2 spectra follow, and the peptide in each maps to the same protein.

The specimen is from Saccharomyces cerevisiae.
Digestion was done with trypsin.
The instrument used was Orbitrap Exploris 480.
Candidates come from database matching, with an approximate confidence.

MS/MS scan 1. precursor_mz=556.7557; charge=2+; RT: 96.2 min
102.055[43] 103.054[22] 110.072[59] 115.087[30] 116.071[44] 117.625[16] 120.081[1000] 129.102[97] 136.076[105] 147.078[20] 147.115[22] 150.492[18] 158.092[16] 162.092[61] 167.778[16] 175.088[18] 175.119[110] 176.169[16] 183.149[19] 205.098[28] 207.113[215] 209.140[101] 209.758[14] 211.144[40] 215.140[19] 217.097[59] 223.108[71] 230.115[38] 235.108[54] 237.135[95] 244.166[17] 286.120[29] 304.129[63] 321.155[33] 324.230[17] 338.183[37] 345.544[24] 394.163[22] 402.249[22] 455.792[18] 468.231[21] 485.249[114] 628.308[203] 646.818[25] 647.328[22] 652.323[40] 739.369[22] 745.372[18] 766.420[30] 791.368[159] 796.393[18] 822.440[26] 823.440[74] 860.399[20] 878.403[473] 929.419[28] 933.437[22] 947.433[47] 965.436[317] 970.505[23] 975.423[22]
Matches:
#1 FSSYE(me)FYR (strong)
Fragment matches: immonium F (120.08), y(6) (878.40), y(7) (965.44), a(2) (207.11), y(4) (628.31), y(5) (791.37), y(3) (485.25), y(1) (175.12), immonium Y (136.08), b(3)-H2O (304.13), b(2)-H2O (217.10), b(2) (235.11), y(7)-H2O (947.43), y(2) (338.18), y(2)-NH3 (321.16), int. SYE(me) (394.16), y(6)-H2O (860.40), y(1)-NH3 (158.09)

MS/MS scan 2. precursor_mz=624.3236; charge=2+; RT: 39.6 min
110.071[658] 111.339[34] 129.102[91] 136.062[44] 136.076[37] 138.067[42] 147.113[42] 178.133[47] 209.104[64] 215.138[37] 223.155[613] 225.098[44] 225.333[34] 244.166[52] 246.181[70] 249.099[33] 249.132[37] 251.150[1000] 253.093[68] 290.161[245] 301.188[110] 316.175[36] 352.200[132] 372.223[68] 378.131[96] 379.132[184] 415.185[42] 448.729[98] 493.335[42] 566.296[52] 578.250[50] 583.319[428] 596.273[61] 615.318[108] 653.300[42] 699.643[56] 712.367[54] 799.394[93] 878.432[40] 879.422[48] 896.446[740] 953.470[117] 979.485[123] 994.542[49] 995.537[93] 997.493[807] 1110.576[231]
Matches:
#1 HLTPSEPNAGPK (very strong)
Fragment matches: b(2) (251.15), y(10) (997.49), y(9) (896.45), immonium H (110.07), a(2) (223.16), y(6) (583.32), y(11) (1110.58), b(3) (352.20), y(10)-H2O (979.49), y(3) (301.19), prec-H2O++ (615.32), y(9)++ (448.73), y(8) (799.39), y(1)-H2O (129.10), y(4) (372.22), y(7) (712.37), y(6)-NH3 (566.30), y(2) (244.17), y(9)-NH3 (879.42), int. TPSE (415.19), y(1) (147.11), y(9)-H2O (878.43), int. LT (215.14)

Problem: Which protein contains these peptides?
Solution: Succinate/fumarate mitochondrial transporter (SFC1, P33303).

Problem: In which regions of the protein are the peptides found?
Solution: FSSYEFYR (90-97), HLTPSEPNAGPK (143-154).

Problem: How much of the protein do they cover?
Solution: A total of 20 of 322 residues (6%).